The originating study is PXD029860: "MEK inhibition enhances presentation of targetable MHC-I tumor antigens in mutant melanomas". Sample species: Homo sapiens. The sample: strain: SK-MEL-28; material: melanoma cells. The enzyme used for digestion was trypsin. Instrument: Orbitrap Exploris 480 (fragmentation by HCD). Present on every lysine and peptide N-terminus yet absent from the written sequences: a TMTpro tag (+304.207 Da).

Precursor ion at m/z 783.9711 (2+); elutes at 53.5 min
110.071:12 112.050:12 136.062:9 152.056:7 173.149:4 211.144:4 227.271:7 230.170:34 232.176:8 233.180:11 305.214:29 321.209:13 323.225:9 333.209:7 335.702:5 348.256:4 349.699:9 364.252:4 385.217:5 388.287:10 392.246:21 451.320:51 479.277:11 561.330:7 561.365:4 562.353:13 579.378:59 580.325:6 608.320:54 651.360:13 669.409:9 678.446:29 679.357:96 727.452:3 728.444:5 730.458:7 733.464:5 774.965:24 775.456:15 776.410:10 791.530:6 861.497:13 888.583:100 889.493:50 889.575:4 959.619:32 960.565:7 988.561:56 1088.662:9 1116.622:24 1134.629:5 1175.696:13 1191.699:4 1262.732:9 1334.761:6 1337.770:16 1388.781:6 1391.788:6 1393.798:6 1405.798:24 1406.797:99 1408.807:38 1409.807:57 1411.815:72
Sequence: SSEAPLVQK (secure)
Elemental formula: C57[13C]14H121N13[15N]4O21
Precursor mass error: +0.2 ppm
Explained intensity: 58%
Backbone bonds with an ion: 8 of 8
Taxon: Homo sapiens
Neutral mass: 1565.928 Da
Order taken from the database: none
Matched peaks: 888.583 = y5 | 679.357 = b4 | 579.378 = y2 | 988.561 = b7 | 608.320 = b3 | 451.320 = y1 | 889.493 = b6 | 959.619 = y6 | 305.214 = intact tag | 678.446 = y3 | 774.965 = precursor-H2O^2 | 1116.622 = b8 | 392.246 = b1 | 775.456 = precursor-NH3^2 | 1175.696 = y8 | 651.360 = a4 | 562.353 = y2-NH3 | 861.497 = a6 | 479.277 = b2 | 776.410 = b5 | 1088.662 = y7 | 960.565 = a7 | 580.325 = a3 | 791.530 = y4 | 561.365 = y2-H2O | 211.144 = internal PL | 364.252 = a1